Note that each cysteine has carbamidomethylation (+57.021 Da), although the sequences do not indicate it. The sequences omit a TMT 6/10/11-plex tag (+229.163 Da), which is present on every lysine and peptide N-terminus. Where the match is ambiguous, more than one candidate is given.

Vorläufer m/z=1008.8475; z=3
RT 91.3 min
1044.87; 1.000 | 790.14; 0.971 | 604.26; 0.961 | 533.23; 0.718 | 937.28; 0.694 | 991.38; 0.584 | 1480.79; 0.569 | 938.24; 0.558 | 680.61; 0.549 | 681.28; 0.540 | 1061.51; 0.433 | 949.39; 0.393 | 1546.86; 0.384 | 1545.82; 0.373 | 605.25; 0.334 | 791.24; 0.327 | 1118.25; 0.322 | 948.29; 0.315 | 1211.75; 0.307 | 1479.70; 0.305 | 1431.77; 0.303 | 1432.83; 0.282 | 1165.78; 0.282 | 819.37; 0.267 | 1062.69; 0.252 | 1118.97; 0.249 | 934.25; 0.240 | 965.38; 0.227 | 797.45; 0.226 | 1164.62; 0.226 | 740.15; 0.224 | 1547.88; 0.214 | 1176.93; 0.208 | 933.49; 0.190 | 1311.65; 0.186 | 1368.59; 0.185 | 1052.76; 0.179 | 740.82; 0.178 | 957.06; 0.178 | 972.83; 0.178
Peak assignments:
533.23 y4
604.26 y5
605.25 y5 iso1
740.15 y12++
790.14 y6
791.24 y6 iso1
797.45 y13++
819.37 b5
937.28 y7
948.29 b6
1044.87 b17++
1061.51 b7
1062.69 b7 iso1
1118.25 b18++
1164.62 y9
1311.65 y10
1368.59 b22++
1431.77 b11
1432.83 b11 iso1
1479.70 y12
1545.82 b12
1546.86 b12 iso1
Match: DFTLLELNNAANPAFNLFWAGWDR
ID confidence: 90%
Calculated monoisotopic mass: 3023.5133 Da
Matched intensity: 61%
Backbone bonds with an ion: 12 of 23
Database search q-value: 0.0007
Source protein: Protease 1 (P15636)
Protein positions: 318-341

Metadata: The sample was sourced from Homo sapiens. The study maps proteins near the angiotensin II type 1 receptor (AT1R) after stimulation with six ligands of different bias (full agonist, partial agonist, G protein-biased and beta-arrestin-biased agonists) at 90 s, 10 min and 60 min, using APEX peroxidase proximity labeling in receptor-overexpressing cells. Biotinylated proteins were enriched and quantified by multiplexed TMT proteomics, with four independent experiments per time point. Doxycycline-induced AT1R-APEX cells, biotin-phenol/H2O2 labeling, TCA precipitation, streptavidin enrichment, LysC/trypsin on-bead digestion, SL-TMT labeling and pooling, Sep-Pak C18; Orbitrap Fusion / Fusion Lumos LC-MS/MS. Sample details: material: cells (streptavidin-enriched proximity-labeled proteins); genotype: doxycycline-inducible AT1R-APEX overexpression; extract: biotin-streptavidin enrichment; method: TMT multiplexed labeling, Orbitrap. Protease: trypsin. Precursors were fragmented using CID. Fragment masses are of low resolution, good to about 0.5 m/z.